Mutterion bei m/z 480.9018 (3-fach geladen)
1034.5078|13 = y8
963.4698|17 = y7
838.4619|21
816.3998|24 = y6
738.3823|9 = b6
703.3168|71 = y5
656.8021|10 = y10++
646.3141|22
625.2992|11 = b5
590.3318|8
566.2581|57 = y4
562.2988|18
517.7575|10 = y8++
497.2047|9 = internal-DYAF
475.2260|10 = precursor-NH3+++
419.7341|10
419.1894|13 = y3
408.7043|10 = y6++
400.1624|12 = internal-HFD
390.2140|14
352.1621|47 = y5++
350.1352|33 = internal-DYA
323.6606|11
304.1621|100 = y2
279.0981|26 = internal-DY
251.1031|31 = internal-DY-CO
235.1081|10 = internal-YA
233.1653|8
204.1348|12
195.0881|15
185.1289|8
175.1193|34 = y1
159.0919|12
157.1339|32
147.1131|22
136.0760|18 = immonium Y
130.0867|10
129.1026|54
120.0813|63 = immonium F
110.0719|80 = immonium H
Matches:
#1 KDYAFIHFDER (99%)
Precursor error: +0.1 ppm | Intensity explained: 72% | Protein match: Heterogeneous nuclear ribonucleoprotein Q (SYNCRIP, O60506) | Protein positions: 371-381 | Observed mass: 1439.684 Da | Residues the ladder does not order: D2-Y3

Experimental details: organism=Homo sapiens. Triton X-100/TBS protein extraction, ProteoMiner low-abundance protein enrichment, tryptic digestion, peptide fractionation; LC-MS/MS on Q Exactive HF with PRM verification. Sample conditions: material: kidney tissue; method: LC-MS/MS, Q Exactive HF. Method used for fragmentation: HCD.